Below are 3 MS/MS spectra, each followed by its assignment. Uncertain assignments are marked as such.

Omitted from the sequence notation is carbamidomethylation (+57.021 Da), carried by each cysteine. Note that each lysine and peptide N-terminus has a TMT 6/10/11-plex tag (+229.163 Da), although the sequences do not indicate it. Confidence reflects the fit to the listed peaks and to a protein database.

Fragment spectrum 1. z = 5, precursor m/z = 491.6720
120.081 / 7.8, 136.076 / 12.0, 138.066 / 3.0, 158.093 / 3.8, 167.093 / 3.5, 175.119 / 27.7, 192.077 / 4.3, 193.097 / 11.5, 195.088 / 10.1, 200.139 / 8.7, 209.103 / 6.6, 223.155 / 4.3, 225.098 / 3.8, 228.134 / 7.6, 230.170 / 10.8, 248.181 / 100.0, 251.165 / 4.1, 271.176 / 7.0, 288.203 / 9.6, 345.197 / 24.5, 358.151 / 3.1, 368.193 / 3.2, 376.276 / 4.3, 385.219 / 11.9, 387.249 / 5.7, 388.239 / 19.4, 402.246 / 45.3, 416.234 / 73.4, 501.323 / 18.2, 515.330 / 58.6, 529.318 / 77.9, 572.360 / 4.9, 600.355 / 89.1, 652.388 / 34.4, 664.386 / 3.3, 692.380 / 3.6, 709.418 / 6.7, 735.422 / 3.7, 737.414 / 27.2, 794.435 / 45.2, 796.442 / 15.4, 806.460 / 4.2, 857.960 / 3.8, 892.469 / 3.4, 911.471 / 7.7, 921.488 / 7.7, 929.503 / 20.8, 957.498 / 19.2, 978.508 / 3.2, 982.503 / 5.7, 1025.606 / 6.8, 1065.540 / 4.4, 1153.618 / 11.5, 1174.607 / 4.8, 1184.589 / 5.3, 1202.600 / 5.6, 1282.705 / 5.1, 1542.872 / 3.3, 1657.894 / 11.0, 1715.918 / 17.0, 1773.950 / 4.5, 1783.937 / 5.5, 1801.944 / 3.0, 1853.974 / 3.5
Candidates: {"DAIAM(ox)RPQPWIRVNASLNR selected as M+1": "55%", "DAIAM(ox)RPQPWIRVN(deam)ASLNR": "10%"}
Either deamidation, or the instrument picked a heavier isotope.
Measured neutral mass: 2453.324 Da (M+1 peak)
Ion assignments, taking the likeliest candidate:
  158.093 y1-NH3
  175.119 y1
  230.170 intact tag
  345.197 b1
  385.219 y3-NH3
  388.239 a2
  402.246 y3
  416.234 b2
  501.323 a3
  529.318 b3
  572.360 a4
  600.355 b4
  652.388 internal PWIRV
  1853.974 y15

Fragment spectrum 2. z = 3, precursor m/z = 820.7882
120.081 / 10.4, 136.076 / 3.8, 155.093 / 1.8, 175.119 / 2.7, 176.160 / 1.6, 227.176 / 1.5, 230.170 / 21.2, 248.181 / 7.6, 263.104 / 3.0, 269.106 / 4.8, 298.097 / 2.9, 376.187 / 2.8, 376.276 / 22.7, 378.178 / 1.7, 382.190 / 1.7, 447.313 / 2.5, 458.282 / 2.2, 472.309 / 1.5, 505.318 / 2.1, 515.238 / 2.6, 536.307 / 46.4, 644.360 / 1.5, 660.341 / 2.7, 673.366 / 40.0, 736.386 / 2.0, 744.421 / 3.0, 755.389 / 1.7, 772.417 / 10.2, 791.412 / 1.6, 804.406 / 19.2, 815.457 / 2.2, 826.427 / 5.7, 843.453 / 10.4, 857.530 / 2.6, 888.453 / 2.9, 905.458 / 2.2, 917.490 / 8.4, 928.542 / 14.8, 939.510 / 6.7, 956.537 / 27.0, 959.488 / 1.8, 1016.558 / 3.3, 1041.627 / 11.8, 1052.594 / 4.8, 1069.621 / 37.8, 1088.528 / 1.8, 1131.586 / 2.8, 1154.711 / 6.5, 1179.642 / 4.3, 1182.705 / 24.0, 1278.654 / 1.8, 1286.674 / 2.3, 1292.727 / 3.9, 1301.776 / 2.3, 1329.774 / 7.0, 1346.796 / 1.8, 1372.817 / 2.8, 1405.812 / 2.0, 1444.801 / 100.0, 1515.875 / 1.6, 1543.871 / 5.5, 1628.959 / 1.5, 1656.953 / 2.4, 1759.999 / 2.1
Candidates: {"QRQ(deam)EALMLFDVLIHCK": "75%", "QRQ(deam)EALLMFDVLIHCK": "5%"}
The order of two neighbouring residues is in doubt.
Measured neutral mass: 2459.343 Da
Ion assignments, taking the likeliest candidate:
  120.081 Imm-F
  230.170 intact tag
  376.187 internal LFD
  376.276 y1
  536.307 y2
  673.366 y3
  744.421 a4
  755.389 b4-NH3
  772.417 b4
  815.457 a5
  826.427 b5-NH3
  843.453 b5
  928.542 a6
  939.510 b6-NH3
  956.537 b6

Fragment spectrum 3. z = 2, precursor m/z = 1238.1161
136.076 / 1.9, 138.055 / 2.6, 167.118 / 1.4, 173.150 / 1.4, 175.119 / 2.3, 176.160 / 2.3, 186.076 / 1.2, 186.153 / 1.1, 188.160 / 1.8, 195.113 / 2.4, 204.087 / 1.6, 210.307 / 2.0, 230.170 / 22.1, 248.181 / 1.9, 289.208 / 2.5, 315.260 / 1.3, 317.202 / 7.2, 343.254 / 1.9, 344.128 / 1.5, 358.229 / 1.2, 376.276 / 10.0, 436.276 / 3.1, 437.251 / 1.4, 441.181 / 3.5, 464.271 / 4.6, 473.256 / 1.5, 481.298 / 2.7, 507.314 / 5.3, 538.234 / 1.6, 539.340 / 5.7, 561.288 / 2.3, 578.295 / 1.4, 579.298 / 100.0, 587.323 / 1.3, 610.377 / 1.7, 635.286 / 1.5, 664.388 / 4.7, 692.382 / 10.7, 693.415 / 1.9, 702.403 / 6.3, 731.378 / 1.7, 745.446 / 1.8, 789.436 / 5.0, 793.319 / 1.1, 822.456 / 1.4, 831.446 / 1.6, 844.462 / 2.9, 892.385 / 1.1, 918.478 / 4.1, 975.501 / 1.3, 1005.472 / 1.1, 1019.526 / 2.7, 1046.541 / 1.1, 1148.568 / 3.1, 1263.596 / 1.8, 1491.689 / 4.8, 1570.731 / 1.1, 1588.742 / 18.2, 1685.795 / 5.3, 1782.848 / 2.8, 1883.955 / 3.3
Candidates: {"GADCCVLVYDVTAPN(deam)SFK": "80%"}
Measured neutral mass: 2474.218 Da
Ion assignments:
  136.076 Imm-Y
  230.170 intact tag
  358.229 b2
  376.276 y1
  473.256 b3
  610.377 y3
  793.319 b5
  822.456 y5
  892.385 b6
  1005.472 b7

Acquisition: Experimental condition: organism: Eulimnogammarus cyaneus; material: whole body; mixed conditions: heat shock (24.6 °C, 24 h), control 6 °C before and after exposition, pooled reference. The digestion used trypsin. Analysis was carried out on Q Exactive. Processing: isotope clusters collapsed and converted to charge 1; other peaks left as measured.